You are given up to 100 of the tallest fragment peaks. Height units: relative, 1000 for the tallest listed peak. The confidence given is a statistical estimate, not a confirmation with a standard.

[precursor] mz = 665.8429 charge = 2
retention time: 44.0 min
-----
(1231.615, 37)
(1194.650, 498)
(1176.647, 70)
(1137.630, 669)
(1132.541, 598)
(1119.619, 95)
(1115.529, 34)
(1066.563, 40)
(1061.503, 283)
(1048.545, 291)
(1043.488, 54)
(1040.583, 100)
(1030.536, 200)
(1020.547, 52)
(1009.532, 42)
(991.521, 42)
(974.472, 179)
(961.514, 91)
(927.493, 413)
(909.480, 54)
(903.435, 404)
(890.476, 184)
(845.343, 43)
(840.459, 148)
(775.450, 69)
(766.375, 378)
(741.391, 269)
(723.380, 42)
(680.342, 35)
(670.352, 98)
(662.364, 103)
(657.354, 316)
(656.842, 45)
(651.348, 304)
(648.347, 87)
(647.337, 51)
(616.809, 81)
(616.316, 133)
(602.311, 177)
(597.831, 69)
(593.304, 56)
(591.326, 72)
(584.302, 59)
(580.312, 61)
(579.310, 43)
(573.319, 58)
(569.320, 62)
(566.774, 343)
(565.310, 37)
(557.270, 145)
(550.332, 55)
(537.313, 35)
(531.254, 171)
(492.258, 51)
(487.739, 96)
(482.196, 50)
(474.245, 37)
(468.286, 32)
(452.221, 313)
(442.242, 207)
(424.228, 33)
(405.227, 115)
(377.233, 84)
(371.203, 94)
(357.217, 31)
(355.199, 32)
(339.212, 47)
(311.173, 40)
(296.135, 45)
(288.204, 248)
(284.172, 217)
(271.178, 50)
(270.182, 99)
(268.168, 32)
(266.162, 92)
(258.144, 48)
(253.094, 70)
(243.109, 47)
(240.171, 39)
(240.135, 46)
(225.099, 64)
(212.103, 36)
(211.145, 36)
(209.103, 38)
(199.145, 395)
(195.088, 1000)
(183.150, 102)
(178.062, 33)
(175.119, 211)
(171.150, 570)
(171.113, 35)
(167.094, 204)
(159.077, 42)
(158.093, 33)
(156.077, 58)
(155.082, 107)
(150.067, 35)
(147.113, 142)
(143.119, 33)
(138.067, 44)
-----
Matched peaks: 175.12 y1 +R; 288.20 y2 +L; 580.31 y4 +YE; 651.35 y5 +A; 766.38 y6 +D; 903.44 y7 +H; 452.22 y7^2+; 974.47 y8 +A; 487.74 y8^2+; 1061.50 y9 +S; 531.25 y9^2+; 1132.54 y10 +A; 566.77 y10^2+; 1231.62 y11 +V; 199.15 b2 +VV; 270.18 b3 +A; 357.22 b4 +S; 565.31 b6 +AH; 680.34 b7 +D; 1043.49 b10 +AYE; 158.09 y1-17; 271.18 y2-17; 171.15 a2; 537.31 a6; 656.84 precursor-18^2+; 240.14 internal VAS-18; 258.14 internal VAS; 296.14 internal SAH
Suggested sequence: VVASAHDAYELR [99%]
Modified residues: none
Chemical formula: C58H91N17O19
Calculated mass: 1329.6677 Da
Explained intensity: 38%
Bond coverage: 10 of 11
Protein: Large ribosomal subunit protein eL22 (RpL22, Q5UAR7)
Apparently also in the isolation window: HGPISVAIDASHK/2 at m/z 666.36, with 147.11 y1; 195.09 b2; 284.17 y2; 371.20 y3; 405.23 b4; 442.24 y4; 492.26 b5; 557.27 y5; 591.33 b6; 662.36 b7; 670.35 y6; 741.39 y7; 775.45 b8; 840.46 y8; 890.48 b9; 927.49 y9; 961.51 b10; 1040.58 y10; 1048.55 b11; 1137.63 y11; 1194.65 y12

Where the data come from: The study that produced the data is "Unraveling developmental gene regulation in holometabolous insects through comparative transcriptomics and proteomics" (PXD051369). This sample is of Bombyx mori origin. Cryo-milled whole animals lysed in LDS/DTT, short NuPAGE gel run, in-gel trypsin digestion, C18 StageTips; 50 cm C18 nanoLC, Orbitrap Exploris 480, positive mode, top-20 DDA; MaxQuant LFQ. Conditions of this sample: material: whole animal; time: pupa, day 3 post-pupation; stage: pupa. The sample was digested using trypsin. The instrument in this experiment was Orbitrap Exploris 480; ions were fragmented by HCD.